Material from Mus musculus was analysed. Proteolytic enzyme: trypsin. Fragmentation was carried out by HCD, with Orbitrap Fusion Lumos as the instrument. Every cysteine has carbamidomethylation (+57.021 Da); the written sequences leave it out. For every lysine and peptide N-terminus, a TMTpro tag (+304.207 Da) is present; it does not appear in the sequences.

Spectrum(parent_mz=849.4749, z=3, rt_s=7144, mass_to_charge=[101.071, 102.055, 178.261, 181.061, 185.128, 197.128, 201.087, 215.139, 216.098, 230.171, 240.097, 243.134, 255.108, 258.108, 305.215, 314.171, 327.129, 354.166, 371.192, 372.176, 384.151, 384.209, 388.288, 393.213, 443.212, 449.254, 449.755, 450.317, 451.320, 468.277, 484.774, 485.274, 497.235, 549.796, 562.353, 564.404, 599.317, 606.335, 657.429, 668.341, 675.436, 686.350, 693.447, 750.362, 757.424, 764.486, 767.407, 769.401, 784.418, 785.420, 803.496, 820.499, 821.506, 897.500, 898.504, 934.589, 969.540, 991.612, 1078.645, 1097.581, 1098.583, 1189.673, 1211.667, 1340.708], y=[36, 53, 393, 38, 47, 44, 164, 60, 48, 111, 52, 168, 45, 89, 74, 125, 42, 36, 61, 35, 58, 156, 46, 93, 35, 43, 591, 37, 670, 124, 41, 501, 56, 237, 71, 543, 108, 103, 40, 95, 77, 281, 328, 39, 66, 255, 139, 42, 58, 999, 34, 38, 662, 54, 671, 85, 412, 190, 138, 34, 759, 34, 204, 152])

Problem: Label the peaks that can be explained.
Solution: 451.320 is y1; 564.404 is y2; 693.447 is y3; 764.486 is y4; 821.506 is y5; 934.589 is y6; 991.612 is y7; 1078.645 is y8; 468.277 is b1; 599.317 is b2; 686.350 is b3; 785.420 is b4; 898.504 is b5; 969.540 is b6; 1098.583 is b7; 1211.667 is b8; 1340.708 is b9; 675.436 is y3-H2O; 803.496 is y5-H2O; 1189.673 is y9-NH3; 668.341 is b3-H2O; 767.407 is b4-H2O; 757.424 is a4; 185.128 is internal-IA; 201.087 is internal-AE; 215.139 is internal-EL-CO; 216.098 is internal-QS; 240.097 is internal-EQ-H2O; 243.134 is internal-EL; 258.108 is internal-EQ; 314.171 is internal-IAE; 354.166 is internal-ELE-H2O; 371.192 is internal-LEQ; 372.176 is internal-ELE; 443.212 is internal-AELE; 101.071 is imm Q; 102.055 is imm E; 305.215 is whole tag

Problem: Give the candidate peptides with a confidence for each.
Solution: YMSVIAELEQSGLGAELK
Estimated confidence: 99%
Not ruled out: none

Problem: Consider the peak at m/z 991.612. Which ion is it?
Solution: The ion y7 accounts for m/z 991.612: the last 7 residues (GLGAELK), charge 1+.